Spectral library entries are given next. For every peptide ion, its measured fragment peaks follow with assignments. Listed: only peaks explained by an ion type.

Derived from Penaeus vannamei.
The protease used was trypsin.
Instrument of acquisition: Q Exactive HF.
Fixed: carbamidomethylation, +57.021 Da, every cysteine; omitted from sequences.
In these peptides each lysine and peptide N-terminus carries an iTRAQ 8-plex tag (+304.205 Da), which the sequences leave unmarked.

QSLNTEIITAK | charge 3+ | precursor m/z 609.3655
102.06 21% = Imm-E, 433.27 30% = b1, 451.32 100% = y1, 522.35 40% = y2, 623.40 56% = y3,
736.49 23% = y4, 977.52 67% = b6, 1090.61 24% = b7
Conf.: 0.99

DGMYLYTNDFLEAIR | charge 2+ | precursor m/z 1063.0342
136.08 19% = Imm-Y, 158.09 7% = y1-NH3, 175.12 46% = y1, 271.18 8% = y2-NH3, 331.12 6% = int TND,
359.24 29% = y3, 420.24 100% = b1, 477.26 31% = b2, 580.30 24% = a3, 601.37 7% = y5,
608.30 42% = b3, 743.37 14% = a4, 748.43 59% = y6, 771.36 37% = b4, 884.45 26% = b5,
977.50 7% = y8, 1047.50 13% = b6, 1078.55 18% = y9, 1241.61 23% = y10, 1354.70 16% = y11,
1377.62 8% = b9, 1517.77 13% = y12, 1705.82 25% = y14
Conf.: 0.99

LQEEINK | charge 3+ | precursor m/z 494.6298
101.07 18% = Imm-Q, 102.06 47% = Imm-E, 231.10 6% = int EE-CO, 241.08 23% = int EE-H2O, 258.11 9% = int QE,
259.09 13% = int EE, 305.21 32% = intact tag, 390.30 9% = a1, 418.29 100% = b1, 451.31 45% = y1,
518.35 6% = a2, 546.35 52% = b2, 548.33 17% = y2-NH3, 565.36 82% = y2, 647.40 9% = a3,
675.39 53% = b3, 678.44 19% = y3, 776.44 13% = a4, 787.41 5% = b4-NH3, 804.44 73% = b4,
807.48 6% = y4
Conf.: 0.99

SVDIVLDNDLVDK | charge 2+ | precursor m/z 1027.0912
392.24 26% = b1, 451.31 100% = y1, 566.34 25% = y2, 606.34 72% = b3, 719.42 38% = b4,
818.49 37% = b5, 1046.61 17% = b7, 1275.69 15% = b9
Conf.: 0.99